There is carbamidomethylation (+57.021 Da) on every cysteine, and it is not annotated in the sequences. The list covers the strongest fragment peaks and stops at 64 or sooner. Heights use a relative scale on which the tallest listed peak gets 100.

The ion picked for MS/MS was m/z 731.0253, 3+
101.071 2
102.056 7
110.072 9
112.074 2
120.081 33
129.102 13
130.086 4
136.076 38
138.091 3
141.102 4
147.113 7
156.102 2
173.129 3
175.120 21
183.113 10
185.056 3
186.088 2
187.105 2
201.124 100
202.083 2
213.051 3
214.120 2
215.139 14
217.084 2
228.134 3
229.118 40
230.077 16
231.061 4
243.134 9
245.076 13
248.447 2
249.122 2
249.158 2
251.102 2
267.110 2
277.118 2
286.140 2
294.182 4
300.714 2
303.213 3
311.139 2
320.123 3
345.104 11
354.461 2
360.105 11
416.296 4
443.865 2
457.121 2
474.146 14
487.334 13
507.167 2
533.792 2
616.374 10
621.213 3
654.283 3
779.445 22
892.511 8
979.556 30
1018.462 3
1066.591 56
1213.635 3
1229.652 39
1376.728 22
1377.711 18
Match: DLINDDEFYSSLYEAIKR (prob. 99%)
Monoisotopic mass: 2190.0481 Da
Precursor mass error: +2.7 ppm
Intensity explained: 78%
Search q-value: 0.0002
Protein: Outer membrane protein (TPE_0345, S6A2N8)
Measured neutral mass: 2190.054 Da
Order not shown by the fragments: D1-L2, I3-E7
Fragment ions:
Imm-E: 102.06
Imm-F: 120.08
Imm-Y: 136.08
y1: 175.12
a2: 201.12
internal ND-CO: 202.08
internal IN: 228.13
b2: 229.12
internal ND: 230.08
internal DD: 231.06
internal DE: 245.08
internal EF-CO: 249.12
internal YS: 251.10
internal EF: 277.12
y2: 303.21
internal FY: 311.14
internal NDD: 345.10
internal DDE: 360.11
y3: 416.30
internal NDDE: 474.15
y4: 487.33
y9²⁺: 533.79
y5: 616.37
y6: 779.45
y7: 892.51
y8: 979.56
y9: 1066.59
y10: 1229.65
y11: 1376.73

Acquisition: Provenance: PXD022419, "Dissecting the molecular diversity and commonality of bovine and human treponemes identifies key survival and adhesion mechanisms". Recorded for this sample: organism: Treponema pedis; material: cell pellet. For digestion, trypsin was used. The instrument in this experiment was Q Exactive.